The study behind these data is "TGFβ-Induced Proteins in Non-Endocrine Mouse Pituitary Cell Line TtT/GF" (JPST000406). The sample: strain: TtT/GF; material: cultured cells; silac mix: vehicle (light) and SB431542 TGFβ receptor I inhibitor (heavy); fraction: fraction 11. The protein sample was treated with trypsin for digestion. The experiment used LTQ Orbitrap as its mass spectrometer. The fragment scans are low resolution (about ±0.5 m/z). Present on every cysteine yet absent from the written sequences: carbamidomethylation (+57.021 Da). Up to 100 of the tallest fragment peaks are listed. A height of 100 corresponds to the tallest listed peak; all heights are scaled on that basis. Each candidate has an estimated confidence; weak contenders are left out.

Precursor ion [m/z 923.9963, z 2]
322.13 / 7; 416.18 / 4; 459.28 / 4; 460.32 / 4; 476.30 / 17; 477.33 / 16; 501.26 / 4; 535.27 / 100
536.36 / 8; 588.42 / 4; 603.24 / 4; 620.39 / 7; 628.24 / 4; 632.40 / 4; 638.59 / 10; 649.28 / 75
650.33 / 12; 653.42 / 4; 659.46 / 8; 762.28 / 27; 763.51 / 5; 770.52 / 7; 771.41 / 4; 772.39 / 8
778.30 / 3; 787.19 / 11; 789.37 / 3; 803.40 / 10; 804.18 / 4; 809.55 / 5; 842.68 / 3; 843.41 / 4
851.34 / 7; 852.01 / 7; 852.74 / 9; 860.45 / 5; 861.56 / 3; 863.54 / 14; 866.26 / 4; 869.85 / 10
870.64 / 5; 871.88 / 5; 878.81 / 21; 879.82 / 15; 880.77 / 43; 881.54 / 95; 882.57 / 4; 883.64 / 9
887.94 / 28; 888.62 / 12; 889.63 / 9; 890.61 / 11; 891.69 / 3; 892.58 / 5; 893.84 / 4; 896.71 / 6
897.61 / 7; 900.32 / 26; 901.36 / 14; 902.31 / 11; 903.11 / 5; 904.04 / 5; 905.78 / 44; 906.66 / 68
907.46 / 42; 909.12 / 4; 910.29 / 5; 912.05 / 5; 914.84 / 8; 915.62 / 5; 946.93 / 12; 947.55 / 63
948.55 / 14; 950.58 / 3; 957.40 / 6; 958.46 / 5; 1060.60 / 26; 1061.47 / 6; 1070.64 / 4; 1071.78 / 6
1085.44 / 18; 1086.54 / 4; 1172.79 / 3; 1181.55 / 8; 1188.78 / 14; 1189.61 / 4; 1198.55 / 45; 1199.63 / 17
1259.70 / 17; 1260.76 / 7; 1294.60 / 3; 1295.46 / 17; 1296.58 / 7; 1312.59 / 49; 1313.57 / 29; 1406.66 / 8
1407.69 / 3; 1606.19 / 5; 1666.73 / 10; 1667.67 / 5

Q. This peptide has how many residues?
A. A total of 16 residues.

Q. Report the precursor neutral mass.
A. Evaluating 2 × (m/z − 1.00728) gives 1845.978 Da.

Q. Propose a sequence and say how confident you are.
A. {"IQAQFAQLGQLNPQER(+6.02)": "secure"}

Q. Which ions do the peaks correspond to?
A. 535.27 (y4); 536.36 (y4 isotope); 588.42 (b5); 632.40 (y5-NH3); 649.28 (y5); 650.33 (y5 isotope); 659.46 (b6); 762.28 (y6); 770.52 (b7-NH3); 771.41 (b7-NH3 isotope); 787.19 (b7); 803.40 (y14++); 890.61 (y7); 891.69 (y7 isotope); 900.32 (b8); 901.36 (b8 isotope); 914.84 (precursor-H2O++); 947.55 (y8); 948.55 (y8 isotope); 957.40 (b9); 958.46 (b9 isotope); 1060.60 (y9); 1061.47 (y9 isotope); 1085.44 (b10); 1086.54 (b10 isotope); 1181.55 (b11-NH3); 1188.78 (y10); 1189.61 (y10 isotope); 1198.55 (b11); 1199.63 (b11 isotope); 1259.70 (y11); 1260.76 (y11 isotope); 1294.60 (b12-H2O); 1312.59 (b12); 1313.57 (b12 isotope); 1406.66 (y12); 1407.69 (y12 isotope); 1666.73 (b15); 1667.67 (b15 isotope)

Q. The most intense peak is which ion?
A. Assignment for m/z 535.27: y4, i.e. the last 4 residues (PQER), charge 1+.

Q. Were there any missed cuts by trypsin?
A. There are none.